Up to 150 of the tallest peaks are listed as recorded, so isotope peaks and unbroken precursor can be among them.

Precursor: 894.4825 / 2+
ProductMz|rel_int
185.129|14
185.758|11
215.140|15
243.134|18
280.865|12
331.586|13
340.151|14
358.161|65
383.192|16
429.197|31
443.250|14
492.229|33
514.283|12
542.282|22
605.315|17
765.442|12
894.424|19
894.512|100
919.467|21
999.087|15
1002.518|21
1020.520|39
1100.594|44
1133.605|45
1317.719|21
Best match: LEDIAILTGGTVISEEK [99%]
PTMs: none
Chemical formula: C78H134N18O29
Calculated mass: 1786.9564 Da
Precursor error: -3.3 ppm
Protein's organism: Chlorobaculum tepidum
Precursor neutral mass: 1786.950 Da
Specificity: one end was not made by the enzyme
Order not shown by the fragments: L1-E2, G9-V12, S14-K17
Assigned peaks:
492.23,y4
605.32,y5
919.47,y9
1020.52,y10
1133.61,y11
1317.72,y13
243.13,b2
358.16,b3
542.28,b5
1002.52,y10-H2O
340.15,b3-H2O
215.14,a2
514.28,a5
185.13,internal-IA
429.20,internal-EDIA

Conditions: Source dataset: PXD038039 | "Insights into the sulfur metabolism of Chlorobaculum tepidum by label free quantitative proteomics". Taxonomy: Chlorobaculum tepidum TLS. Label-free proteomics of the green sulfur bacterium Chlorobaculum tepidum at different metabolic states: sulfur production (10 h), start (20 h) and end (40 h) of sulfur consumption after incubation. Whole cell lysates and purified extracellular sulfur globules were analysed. Recorded for this sample: material: whole cell lysate; time: 40 hours post incubation. The sample was digested using trypsin. Fragmentation technique: HCD.